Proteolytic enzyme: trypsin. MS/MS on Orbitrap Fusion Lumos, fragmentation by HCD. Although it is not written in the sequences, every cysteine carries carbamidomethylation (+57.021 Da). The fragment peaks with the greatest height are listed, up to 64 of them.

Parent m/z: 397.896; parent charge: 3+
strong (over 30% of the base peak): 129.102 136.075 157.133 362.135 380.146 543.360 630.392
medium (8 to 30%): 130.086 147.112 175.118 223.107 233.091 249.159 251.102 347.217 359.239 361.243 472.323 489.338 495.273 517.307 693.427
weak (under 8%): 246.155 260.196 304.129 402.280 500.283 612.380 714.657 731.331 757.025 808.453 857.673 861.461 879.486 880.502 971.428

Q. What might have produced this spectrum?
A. AIQADGFKTLK
Posterior probability: 0.99

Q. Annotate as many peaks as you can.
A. 129.10 (y1-H2O) | 130.09 (y1-NH3) | 147.11 (y1) | 157.13 (a2) | 260.20 (y2) | 347.22 (y6²⁺) | 361.24 (y3) | 489.34 (y4) | 495.27 (y9-H2O²⁺) | 693.43 (y6) | 808.45 (y7) | 879.49 (y8)

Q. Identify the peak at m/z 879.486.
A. The m/z 879.486 peak is y8, meaning the last 8 residues (ADGFKTLK), charge 1+.

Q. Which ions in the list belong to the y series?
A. y1, y2, y3, y4, y6, y7 and y8.

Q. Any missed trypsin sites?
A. 1 missed: after K8.